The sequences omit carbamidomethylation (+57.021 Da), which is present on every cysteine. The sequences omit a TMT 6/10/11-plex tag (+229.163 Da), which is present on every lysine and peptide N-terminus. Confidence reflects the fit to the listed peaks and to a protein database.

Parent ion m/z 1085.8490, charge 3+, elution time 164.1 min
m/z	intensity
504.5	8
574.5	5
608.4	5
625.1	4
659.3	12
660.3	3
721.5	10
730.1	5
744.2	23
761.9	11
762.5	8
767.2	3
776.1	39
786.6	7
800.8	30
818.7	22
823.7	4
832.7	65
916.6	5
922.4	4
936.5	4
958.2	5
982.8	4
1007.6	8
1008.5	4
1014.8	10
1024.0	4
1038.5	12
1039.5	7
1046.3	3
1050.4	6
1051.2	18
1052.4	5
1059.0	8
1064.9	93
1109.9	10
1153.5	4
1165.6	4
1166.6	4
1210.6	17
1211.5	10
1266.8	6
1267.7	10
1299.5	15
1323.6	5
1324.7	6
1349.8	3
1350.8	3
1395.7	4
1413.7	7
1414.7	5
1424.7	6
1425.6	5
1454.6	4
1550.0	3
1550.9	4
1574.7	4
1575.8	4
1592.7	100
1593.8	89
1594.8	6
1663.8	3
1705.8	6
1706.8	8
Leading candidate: CAFISQASATM[Oxidation]HLPATIGDYTDFYSSR, probability 99%
Chemical formula: C140[13C]4H216N35[15N]O46S2; Monoisotopic mass: 3254.5215 Da; Matched intensity: 63%; Cleavages seen: 15 of 26; Source protein: Fumarylacetoacetase (FAH, P16930); Protein positions: 105-131; Residues the ladder does not order: C1-F3, S5-Q6, S8-A9, P14-A15, Y20-D22, F23-R27
What each peak is: 1592.7: y14, 1593.8: y14 iso1, 832.7: b13++, 776.1: b12++, 1210.6: y10, 1299.5: b22++, 659.3: y5, 1038.5: y8, 1211.5: y10 iso1, 1109.9: b19++, 1014.8: b17-H2O++, 721.5: b4, 1007.6: b7, 504.5: b7++, 1039.5: y8 iso1, 1413.7: b11, 1705.8: y15, 1266.8: b10, 1424.7: y12, 1324.7: y24++, 916.6: b15++, 608.4: b3, 1425.6: y12 iso1, 1323.6: y11, 1414.7: b11 iso1, 1550.9: b12, 1395.7: b11-H2O, 1165.6: b9, 936.5: b6, 1575.8: y14-H2O iso1, 1008.5: b7 iso1, 1153.5: y9, 1574.7: y14-H2O, 1166.6: b9 iso1, 1046.3: y18++, 1663.8: b13, 660.3: y5 iso1

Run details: The material is from Homo sapiens. Sample details: run type: fraction series; strain: Jurkat; material: cells; health: T-cell acute lymphoblastic leukemia cell line; time: 4 hours; tmt channels: vehicle (DMSO) x3, ALV1 1 µM, ALV2 1 µM; fraction: 8. Digested with trypsin. Fragmentation was carried out by CID, with Orbitrap Fusion Lumos as the instrument. MS2 resolution: low (0.5 m/z tolerance).